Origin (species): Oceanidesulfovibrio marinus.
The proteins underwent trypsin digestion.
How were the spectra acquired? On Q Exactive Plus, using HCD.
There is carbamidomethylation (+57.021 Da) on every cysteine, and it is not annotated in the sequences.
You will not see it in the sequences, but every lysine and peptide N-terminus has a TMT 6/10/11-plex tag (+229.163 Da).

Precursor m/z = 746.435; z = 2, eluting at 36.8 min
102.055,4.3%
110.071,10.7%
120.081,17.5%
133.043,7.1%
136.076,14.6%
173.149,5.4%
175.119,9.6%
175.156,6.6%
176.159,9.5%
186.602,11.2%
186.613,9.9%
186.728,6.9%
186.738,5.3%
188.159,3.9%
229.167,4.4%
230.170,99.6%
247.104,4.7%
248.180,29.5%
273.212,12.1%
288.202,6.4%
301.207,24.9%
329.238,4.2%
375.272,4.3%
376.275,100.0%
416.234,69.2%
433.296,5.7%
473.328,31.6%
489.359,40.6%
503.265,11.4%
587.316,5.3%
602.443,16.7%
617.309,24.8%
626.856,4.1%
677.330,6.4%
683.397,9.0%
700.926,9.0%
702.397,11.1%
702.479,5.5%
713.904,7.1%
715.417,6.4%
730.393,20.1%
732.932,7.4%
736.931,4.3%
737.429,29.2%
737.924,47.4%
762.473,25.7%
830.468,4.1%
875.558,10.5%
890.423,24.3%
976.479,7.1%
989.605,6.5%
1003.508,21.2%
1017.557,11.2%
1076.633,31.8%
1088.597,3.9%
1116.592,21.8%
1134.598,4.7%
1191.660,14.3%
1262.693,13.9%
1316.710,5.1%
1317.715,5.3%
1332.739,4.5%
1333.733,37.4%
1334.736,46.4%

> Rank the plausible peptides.
1) AN[Deamidated]SNLCILK - 0.99

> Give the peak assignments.
ion	m/z
y1 +K	376.275
y2 +L	489.359
y3 +I	602.443
y4 +C	762.473
y5 +L	875.558
y6 +N	989.605
y7 +S	1076.633
y8 +N[Deamidated]	1191.660
b1 +A	301.207
b2 +N[Deamidated]	416.234
b3 +S	503.265
b4 +N	617.309
b5 +L	730.393
b6 +C	890.423
b7 +I	1003.508
b8 +L	1116.592
a1	273.212
a5	702.397
a8	1088.597
precursor-18^2	737.429
precursor-17^2	737.924
immonium C(cam)	133.043
tag ion	230.170

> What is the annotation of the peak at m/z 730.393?
Ion: b5. m/z: 730.393. Corresponds to the first 5 residues (ANSNL), charge 1+.